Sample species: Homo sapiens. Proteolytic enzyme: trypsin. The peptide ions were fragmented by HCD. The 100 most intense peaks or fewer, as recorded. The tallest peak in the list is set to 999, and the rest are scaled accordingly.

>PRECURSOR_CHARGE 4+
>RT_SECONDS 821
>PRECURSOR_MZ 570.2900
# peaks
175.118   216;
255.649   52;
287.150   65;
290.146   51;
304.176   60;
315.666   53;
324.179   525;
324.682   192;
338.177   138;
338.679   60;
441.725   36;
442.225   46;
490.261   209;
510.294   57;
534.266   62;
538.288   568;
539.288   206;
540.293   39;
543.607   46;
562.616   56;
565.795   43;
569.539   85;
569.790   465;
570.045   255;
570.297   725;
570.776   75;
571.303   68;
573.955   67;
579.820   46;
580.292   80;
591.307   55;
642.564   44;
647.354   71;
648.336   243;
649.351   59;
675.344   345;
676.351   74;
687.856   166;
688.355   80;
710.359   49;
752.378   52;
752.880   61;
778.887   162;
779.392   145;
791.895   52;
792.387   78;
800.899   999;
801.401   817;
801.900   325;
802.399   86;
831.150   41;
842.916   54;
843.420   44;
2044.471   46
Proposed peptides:
1. FRPYNPEERPTTAAGTSLDR: 90%
Elemental formula: C98H152N30O33 | Precursor error: +7.5 ppm | Cleavages seen: 9 of 19 | Residues whose order the peaks leave open: F1-R2, P3-N5, E8-A14, S17-L18
What each peak is:
* 175.118 = y1
* 287.150 = b2-NH3
* 290.146 = y2
* 304.176 = b2
* 315.666 = y6-H2O++
* 490.261 = y4
* 534.266 = y15+++
* 591.307 = y5
* 648.336 = y6
* 687.856 = y13++
* 688.355 = y13++ iso1
* 752.378 = y14++
* 752.880 = y14++ iso1
* 791.895 = y15-H2O++
* 792.387 = y15-NH3++
* 800.899 = y15++
* 801.401 = y15++ iso1
* 801.900 = y15++ iso2
* 802.399 = y15++ iso3